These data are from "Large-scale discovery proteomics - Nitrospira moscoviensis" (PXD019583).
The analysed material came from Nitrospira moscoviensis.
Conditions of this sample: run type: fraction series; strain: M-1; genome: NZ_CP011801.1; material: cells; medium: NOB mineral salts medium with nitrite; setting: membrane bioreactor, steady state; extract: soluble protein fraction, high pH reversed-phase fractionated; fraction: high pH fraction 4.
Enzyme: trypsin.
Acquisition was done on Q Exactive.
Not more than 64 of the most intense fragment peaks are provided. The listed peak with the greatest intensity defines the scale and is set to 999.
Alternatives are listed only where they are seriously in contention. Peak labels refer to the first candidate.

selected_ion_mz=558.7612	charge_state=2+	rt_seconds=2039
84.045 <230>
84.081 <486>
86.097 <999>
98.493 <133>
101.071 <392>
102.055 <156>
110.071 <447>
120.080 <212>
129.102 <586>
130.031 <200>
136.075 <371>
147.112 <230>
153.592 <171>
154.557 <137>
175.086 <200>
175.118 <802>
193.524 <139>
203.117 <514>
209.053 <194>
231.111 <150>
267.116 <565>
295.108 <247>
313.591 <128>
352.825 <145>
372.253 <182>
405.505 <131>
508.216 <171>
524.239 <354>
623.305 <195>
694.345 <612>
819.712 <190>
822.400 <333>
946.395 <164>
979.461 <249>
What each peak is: 175.118 y1 +R; 524.239 y4 +YAD; 623.305 y5 +V; 694.345 y6 +A; 822.400 y7 +Q; 295.108 b2 +M[Oxidation]F; 231.111 b2-CH4SO; 267.116 a2; 84.045 immonium Q-NH3; 101.071 immonium Q; 120.080 immonium F; 136.075 immonium Y
Ranking:
* M[Oxidation]FQAVYADR (near certain)
Modified residues: oxidation on M1
Molecular formula: C49H73N13O15S
Matched intensity: 43%
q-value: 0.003
Residues whose order the peaks leave open: M1-F2, Y6-D8